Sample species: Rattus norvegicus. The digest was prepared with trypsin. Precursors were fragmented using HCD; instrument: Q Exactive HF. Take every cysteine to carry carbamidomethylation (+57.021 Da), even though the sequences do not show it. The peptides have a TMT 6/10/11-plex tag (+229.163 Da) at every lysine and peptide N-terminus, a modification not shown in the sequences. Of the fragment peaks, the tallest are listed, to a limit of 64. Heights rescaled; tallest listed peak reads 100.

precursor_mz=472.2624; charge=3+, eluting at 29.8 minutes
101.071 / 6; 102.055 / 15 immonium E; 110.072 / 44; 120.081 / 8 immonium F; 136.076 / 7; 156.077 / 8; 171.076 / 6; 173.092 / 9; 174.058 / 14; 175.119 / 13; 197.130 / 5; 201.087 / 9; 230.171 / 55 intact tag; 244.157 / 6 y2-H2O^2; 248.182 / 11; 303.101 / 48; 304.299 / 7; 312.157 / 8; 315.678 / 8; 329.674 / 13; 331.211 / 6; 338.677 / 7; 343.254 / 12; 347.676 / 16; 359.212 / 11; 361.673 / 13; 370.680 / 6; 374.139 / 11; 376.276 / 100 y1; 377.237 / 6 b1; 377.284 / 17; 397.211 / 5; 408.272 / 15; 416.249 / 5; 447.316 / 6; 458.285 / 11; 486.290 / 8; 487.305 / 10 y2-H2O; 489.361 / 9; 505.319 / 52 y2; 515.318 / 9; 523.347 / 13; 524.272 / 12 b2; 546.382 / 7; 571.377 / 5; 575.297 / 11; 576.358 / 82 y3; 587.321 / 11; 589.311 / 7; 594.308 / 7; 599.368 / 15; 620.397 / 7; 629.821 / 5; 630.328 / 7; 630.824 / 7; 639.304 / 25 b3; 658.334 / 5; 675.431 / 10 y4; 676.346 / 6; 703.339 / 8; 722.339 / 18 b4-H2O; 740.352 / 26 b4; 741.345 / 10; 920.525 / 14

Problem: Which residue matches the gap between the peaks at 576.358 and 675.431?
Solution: The observed gap, 99.073, agrees with the residue mass of valine (V), 99.068.

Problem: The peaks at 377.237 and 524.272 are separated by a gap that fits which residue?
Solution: The spacing of 147.035 matches methionine (M) with oxidation, whose residue mass is 147.035.

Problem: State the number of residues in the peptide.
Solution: Peptide length = 8 residues.

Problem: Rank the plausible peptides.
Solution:
  FM[+15.9949]DTVAEK - confident

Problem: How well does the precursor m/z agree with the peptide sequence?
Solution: By calculation the m/z is 472.2599, which means an error of +5.2 ppm.

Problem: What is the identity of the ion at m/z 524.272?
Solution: m/z: 524.272 | Ion: b2 | Description: the first 2 residues (FM), charge 1+